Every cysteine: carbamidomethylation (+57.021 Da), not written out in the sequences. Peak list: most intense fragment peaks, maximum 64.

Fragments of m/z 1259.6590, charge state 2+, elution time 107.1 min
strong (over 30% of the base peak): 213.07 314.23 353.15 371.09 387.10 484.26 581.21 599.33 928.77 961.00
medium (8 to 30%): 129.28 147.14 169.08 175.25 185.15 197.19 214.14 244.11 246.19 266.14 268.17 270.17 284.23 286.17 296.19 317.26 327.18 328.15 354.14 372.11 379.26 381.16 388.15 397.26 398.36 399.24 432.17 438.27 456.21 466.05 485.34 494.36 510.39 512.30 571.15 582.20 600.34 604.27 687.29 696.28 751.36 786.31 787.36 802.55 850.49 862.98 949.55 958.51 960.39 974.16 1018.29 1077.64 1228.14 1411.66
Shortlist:
1. (+26.02)-DATGIDPVSLIAFDKVVM(+15.99)TADAVK - highly likely
Error: -0.1 ppm | Matched intensity: 63% | Bond coverage: 15 of 23 | Measured neutral mass: 2517.303 Da | Residues the ladder does not order: D1-A2, V8-D14, T19-A20
Ions assigned: y1 (147.14); a2 (185.15); b2 (213.07); y2 (246.19); a3 (286.17); b3-H2O (296.19); b3 (314.23); y3 (317.26); b4-H2O (353.15); b4-H2O 13C (354.14); b4 (371.09); b4 13C (372.11); y4 (432.17); a5 (456.21); b5 (484.26); b5 13C (485.34); b6-H2O (581.21); b6-H2O 13C (582.20); b6 (599.33); b6 13C (600.34); y6 (604.27); b7 (696.28); y7 (751.36); y8 (850.49); y9 (949.55); y18++ (961.00); y19++ (1018.29); y10 (1077.64)

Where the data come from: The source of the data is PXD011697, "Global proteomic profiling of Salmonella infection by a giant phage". Source species: Salmonella phage SPN3US. Experimental condition: material: cells; medium: M9CA medium with glucose. The peptides come from proteins digested with trypsin. Source instrument: Orbitrap Fusion Lumos. Expect fragment mass errors of up to 0.5 m/z.